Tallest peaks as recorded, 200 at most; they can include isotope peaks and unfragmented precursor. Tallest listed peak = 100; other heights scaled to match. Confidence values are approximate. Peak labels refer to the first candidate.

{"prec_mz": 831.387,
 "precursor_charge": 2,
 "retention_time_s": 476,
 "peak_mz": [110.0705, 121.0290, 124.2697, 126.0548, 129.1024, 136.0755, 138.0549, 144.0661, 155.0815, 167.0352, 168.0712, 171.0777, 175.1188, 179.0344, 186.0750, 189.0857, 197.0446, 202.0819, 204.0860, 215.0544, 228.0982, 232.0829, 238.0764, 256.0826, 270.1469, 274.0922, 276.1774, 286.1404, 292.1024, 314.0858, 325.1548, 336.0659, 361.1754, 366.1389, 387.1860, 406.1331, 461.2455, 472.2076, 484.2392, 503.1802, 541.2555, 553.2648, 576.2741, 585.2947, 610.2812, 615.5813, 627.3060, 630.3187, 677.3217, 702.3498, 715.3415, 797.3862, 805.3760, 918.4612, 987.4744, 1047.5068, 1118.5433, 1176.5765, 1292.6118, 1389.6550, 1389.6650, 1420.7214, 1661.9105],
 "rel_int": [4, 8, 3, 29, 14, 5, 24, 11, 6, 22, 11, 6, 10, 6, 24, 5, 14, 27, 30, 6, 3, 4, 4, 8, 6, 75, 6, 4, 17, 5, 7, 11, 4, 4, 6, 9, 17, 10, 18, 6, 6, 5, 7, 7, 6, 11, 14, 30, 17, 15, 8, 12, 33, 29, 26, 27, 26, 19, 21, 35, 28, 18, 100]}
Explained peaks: 175.1188 y1; 461.2455 y4; 576.2741 y5; 677.3217 y6; 805.3760 y7; 918.4612 y8; 1047.5068 y9; 1118.5433 y10; 1292.6118 y12; 1389.6650 y13; 202.0819 b2
Candidate sequences:
1. SNAPSSAEIQTDGQTR | 0.99
Chemical formula: C65H108N22O29 | Calculated monoisotopic mass: 1660.7653 Da | Matched intensity: 24% | Backbone bonds with an ion: 11 of 15 | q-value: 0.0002 | Order not shown by the fragments: S1-N2, G13-T15

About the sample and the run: The sample was sourced from Acipenser baerii. Sample details: material: seminal plasma; treatment: LH-RH injection. Protease used: trypsin. Data acquired on Orbitrap Exploris 480.